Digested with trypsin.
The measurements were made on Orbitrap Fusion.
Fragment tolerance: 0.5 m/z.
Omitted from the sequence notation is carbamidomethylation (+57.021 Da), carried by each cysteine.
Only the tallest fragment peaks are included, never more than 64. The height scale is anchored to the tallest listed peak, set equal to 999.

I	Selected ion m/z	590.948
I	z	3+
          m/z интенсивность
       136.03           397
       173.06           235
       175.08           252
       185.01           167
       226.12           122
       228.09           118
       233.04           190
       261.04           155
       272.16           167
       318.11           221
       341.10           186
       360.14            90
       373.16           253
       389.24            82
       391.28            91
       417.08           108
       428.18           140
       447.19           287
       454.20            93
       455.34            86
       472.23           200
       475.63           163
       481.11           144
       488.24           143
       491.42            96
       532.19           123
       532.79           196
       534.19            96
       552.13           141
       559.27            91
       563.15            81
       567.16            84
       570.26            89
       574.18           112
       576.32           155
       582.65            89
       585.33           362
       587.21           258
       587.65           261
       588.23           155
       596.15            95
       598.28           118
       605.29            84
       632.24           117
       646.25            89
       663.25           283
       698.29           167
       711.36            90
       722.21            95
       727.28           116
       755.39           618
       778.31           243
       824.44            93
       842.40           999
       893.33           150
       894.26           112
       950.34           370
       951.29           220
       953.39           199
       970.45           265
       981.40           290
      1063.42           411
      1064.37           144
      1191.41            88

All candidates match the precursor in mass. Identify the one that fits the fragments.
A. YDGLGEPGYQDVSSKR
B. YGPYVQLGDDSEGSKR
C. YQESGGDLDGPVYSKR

Final answer: B, YGPYVQLGDDSEGSKR.

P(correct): 98%
Marked peaks: y1+ at 175.08, y4+ at 447.19, y5+ at 576.32, y6+ at 663.25, y7+ at 778.31, y8+ at 893.33, y9+ at 950.34, y9++ at 475.63, y10+ at 1063.42, y10++ at 532.19, y11+ at 1191.41, y11++ at 596.15, y13++ at 727.28, b3+ at 318.11, b4+ at 481.11, b11++ at 598.28, y3-NH3+ at 373.16, y5-NH3+ at 559.27, b9-H2O++ at 488.24, y6-NH3+ or y12++ at 646.25, imm Y at 136.03, y9+ 13C at 951.29, y10+ 13C at 1064.37